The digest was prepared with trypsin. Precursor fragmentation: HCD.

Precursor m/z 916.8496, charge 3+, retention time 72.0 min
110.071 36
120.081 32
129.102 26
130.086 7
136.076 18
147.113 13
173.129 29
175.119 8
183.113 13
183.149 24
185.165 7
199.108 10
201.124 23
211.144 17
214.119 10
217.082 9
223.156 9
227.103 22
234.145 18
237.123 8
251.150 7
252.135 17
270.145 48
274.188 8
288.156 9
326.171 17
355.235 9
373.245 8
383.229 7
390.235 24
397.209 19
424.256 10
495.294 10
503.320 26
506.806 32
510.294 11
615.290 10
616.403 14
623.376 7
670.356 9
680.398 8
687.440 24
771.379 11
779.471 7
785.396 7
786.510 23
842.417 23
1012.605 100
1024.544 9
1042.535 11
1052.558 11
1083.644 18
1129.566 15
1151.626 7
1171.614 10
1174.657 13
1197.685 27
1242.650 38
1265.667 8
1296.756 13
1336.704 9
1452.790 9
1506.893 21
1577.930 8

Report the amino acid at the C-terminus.
The residue is lysine (K).

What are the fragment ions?
147.113 [y1], 234.145 [y2], 390.235 [y4], 503.320 [y5], 616.403 [y6], 687.440 [y7], 786.510 [y8], 1012.605 [y10], 506.806 [y10^2], 1083.644 [y11], 1197.685 [y12], 1296.756 [y13], 1506.893 [y15], 1577.930 [y16], 1174.657 [y24^2], 201.124 [b2], 288.156 [b3], 1024.544 [b11], 1171.614 [b12], 1242.650 [b13], 670.356 [b14^2], 1452.790 [b15], 129.102 [y1-H2O], 130.086 [y1-NH3], 183.113 [b2-H2O], 270.145 [b3-H2O], 383.229 [b4-H2O], 173.129 [a2], 183.149 [int PI-CO], 199.108 [int PE-CO], 211.144 [int PI], 214.119 [int VN], 227.103 [int PE], 326.171 [int PEV], 355.235 [int AILG], 397.209 [int APEV], 424.256 [int PIVN], 495.294 [int PIVNA], 510.294 [int PEVAI], 623.376 [int PEVAIL], 110.071 [imm H], 120.081 [imm F]

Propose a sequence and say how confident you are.
ISSIGGLGTTHFAPIVNAPEVAILGVSK
Confidence: 0.99
Other possibilities: -

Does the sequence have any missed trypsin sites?
None were missed.

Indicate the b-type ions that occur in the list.
b2, b3, b11, b12, b13, b14 and b15.

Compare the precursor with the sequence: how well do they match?
Compared with the calculated m/z (916.8480), the error amounts to +1.7 ppm.